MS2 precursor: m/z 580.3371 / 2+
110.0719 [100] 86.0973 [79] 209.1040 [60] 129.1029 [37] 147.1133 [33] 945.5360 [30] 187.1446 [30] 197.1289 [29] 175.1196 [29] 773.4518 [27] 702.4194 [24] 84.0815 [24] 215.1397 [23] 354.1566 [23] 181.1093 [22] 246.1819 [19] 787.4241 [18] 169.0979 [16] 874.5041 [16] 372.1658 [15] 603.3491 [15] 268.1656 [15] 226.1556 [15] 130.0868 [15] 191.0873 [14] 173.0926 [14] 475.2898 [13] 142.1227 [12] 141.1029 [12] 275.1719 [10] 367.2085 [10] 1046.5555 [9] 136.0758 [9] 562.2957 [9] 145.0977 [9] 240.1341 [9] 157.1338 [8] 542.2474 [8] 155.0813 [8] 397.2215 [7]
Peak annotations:
| m/z | ion |
|---|---|
| 147.1133 | y1 +K |
| 275.1719 | y3 +GA |
| 475.2898 | y5 +TV |
| 603.3491 | y6 +Q |
| 702.4194 | y7 +V |
| 773.4518 | y8 +A |
| 874.5041 | y9 +T |
| 945.5360 | y10 +A |
| 215.1397 | b2 +LT |
| 129.1029 | y1-H2O |
| 130.0868 | y1-NH3 |
| 197.1289 | b2-H2O |
| 268.1656 | b3-H2O |
| 187.1446 | a2 |
| 145.0977 | internal-TA-CO |
| 155.0813 | internal-TA-H2O |
| 173.0926 | internal-TA |
| 84.0815 | Imm-K-NH3 |
| 86.0973 | Imm-L/I |
Leading candidate: LTATAVQTVGAK
Probability: 99%
Modified residues: none
Molecular formula: C50H90N14O17
Theoretical neutral mass: 1158.6608 Da
Precursor mass error: -1.0 ppm
Intensity explained: 52%
Backbone bonds with an ion: 8 of 11
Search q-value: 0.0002
Measured neutral mass: 1158.660 Da

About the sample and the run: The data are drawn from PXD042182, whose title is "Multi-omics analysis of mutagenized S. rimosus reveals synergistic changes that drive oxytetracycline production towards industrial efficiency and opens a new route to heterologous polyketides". The sample was taken from Streptomyces rimosus subsp. rimosus. Conditions of this sample: material: cells. The peptides result from digestion with trypsin. MS/MS acquired on Q Exactive HF. Note that fragments of known charge are reported as if singly charged.